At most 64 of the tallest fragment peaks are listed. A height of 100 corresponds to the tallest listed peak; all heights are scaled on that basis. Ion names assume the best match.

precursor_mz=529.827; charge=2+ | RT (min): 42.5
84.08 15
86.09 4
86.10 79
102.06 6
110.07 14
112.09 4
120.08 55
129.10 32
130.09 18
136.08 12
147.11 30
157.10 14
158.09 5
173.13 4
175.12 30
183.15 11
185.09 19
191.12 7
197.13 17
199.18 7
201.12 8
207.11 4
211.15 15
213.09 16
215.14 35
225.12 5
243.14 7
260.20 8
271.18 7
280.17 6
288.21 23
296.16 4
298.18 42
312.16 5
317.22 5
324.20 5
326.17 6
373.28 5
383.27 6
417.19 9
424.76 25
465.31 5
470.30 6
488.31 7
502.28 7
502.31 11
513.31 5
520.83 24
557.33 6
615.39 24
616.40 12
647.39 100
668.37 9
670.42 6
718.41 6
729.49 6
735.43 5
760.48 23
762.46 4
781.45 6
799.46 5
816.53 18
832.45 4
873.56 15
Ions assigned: 147.11 [y1 +K], 260.20 [y2 +L], 373.28 [y3 +L], 488.31 [y4 +D], 729.49 [y6 +LK], 816.53 [y7 +S], 465.31 [y8++ +L], 243.14 [b2 +EL], 799.46 [b7], 129.10 [y1-H2O], 130.09 [y1-NH3], 470.30 [y4-H2O], 225.12 [b2-H2O], 312.16 [b3-H2O], 668.37 [b6-H2O], 781.45 [b7-H2O], 102.06 [a1], 215.14 [a2], 520.83 [precursor-H2O++], 84.08 [K-NH3 immonium], 86.10 [L/I immonium]
Possible identities:
#1 ELSLKDLLK (prob. 0.99)
Elemental formula: C48H87N11O15
Share of listed intensity explained: 35%
Order not fixed by the main ion series: L4-K5

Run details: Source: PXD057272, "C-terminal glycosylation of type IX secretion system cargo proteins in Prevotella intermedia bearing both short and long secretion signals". The sample was prepared from Prevotella intermedia ATCC 25611 = DSM 20706. Sample conditions: strain: ATCC 25611; medium: brain-heart infusion and tryptic soy broth with hemin, vitamin K and cysteine; time: 24 h growth. enzyme=trypsin. The mass spectrometer was Orbitrap Fusion Lumos.